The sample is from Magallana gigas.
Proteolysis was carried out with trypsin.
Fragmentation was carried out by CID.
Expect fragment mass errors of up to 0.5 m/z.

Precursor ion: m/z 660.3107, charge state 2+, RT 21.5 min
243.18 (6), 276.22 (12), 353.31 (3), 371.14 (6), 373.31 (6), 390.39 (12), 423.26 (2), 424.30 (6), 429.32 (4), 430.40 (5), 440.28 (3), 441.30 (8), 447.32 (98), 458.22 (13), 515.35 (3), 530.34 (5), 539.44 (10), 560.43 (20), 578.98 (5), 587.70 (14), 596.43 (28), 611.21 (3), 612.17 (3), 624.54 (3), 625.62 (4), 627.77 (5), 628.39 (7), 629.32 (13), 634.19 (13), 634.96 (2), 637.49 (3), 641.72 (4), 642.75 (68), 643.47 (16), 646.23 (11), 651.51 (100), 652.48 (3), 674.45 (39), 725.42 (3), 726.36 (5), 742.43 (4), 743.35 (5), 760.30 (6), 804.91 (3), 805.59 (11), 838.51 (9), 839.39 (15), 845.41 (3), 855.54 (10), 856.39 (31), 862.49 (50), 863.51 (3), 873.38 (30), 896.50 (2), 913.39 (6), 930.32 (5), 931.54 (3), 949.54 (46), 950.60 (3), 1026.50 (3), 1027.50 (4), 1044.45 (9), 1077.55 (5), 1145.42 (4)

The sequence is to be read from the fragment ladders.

The precursor has m/z 660.3107 and charge 2+, which gives a neutral mass of 1318.607 Da.

y ions, from the C-terminus, starting at water plus a proton (19.018):
y2 276.22: +257.20 = perhaps A + W, or E + K/Q, or R + T (order unknown)
y3 390.39: +114.17 = N
y4 447.32: +56.93 = G
y5 560.43: +113.11 = L/I
y6 674.45: +114.02 = N
y7 805.59: +131.14 = M
y8 862.49: +56.90 = G
y9 949.54: +87.05 = S
y10 1077.55: +128.01 = K/Q
Mass difference, last y ion to MH+: 242.06 = perhaps E + L/I, or K/Q + N (order unknown)

The b ions, taken from the N-terminus, build up from a proton (1.007):
b ion 243.18: +242.17 = perhaps E + L/I, or K/Q + N (order unknown)
b ion 371.14: +127.96 = K/Q
b ion 458.22: +87.08 = S
b ion 515.35: +57.13 = G
b ion 646.23: +130.88 = M
b ion 760.30: +114.07 = N
b ion 873.38: +113.08 = L/I
b ion 1044.45: +171.07 = perhaps G + N (order unknown)
Remainder from the last b ion to MH+ minus water: 257.15 = perhaps A + W, or E + K/Q, or R + T (order unknown)

Putting the steps together: [242.17](K/Q)SGMNLGN[257.20]. This is not a full sequence. Read L as L or I.

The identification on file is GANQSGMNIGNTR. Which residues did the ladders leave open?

242.17: GAN, 242.102 by calculation
257.20: TR, 257.149 by calculation
Total: 1318.605 Da calculated, 1318.607 Da from the precursor.

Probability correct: 99%
Ion assignments:
276.22,y_2
390.39,y_3
447.32,y_4
560.43,y_5
674.45,y_6
805.59,y_7
862.49,y_8
949.54,y_9
1077.55,y_10
539.44,y_10 2+
596.43,y_11 2+
243.18,b_3
371.14,b_4
458.22,b_5
515.35,b_6
646.23,b_7
760.30,b_8
873.38,b_9
1044.45,b_11
373.31,y_3-NH3
429.32,y_4-H2O
353.31,b_4-H2O
440.28,b_5-H2O
441.30,b_5-NH3
628.39,b_7-H2O
629.32,b_7-NH3
742.43,b_8-H2O
743.35,b_8-NH3
855.54,b_9-H2O
856.39,b_9-NH3
913.39,b_10-NH3
1026.50,b_11-H2O
1027.50,b_11-NH3
651.51,precursor-H2O 2+
863.51,y_8 isotope
950.60,y_9 isotope